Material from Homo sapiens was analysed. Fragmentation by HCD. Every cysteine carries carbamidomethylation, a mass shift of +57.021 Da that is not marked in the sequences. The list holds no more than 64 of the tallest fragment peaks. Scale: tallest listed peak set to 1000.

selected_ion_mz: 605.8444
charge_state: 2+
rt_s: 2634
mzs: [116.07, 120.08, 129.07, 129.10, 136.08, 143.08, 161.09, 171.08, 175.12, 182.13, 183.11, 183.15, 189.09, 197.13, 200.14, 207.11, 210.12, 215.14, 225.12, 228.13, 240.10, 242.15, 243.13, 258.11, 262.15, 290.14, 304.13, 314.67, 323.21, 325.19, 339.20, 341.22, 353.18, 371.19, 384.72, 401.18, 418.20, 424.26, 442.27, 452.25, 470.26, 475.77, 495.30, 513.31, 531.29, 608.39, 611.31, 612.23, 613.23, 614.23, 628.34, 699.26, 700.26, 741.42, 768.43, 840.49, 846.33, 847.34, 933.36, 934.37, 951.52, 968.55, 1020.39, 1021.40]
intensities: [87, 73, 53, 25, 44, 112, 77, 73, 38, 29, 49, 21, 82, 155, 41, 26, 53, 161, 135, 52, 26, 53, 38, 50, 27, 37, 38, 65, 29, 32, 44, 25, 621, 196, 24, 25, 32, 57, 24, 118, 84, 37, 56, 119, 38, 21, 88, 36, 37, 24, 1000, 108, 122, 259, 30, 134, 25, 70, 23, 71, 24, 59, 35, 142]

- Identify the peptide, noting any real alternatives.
  #1 EIQVIPLQRD [0.99]

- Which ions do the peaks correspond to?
  y2 at 290.14, y3 at 418.20, y4 at 531.29, y5 at 628.34, y5++ at 314.67, y6 at 741.42, y7 at 840.49, y8 at 968.55, b2 at 243.13, b3 at 371.19, b4 at 470.26, y3-NH3 at 401.18, y5-NH3 at 611.31, y8-NH3 at 951.52, y8-H2O++ at 475.77, b2-H2O at 225.12, b3-H2O at 353.18, b4-H2O at 452.25, a2 at 215.14, a4 at 442.27, internal QV-CO at 200.14, internal QV at 228.13, internal IQ at 242.15, internal PLQ at 339.20, internal IQV at 341.22, internal PLQR at 495.30

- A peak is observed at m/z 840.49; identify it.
  The peak at m/z 840.49 comes from y7, that is, the last 7 residues (VIPLQRD), charge 1+.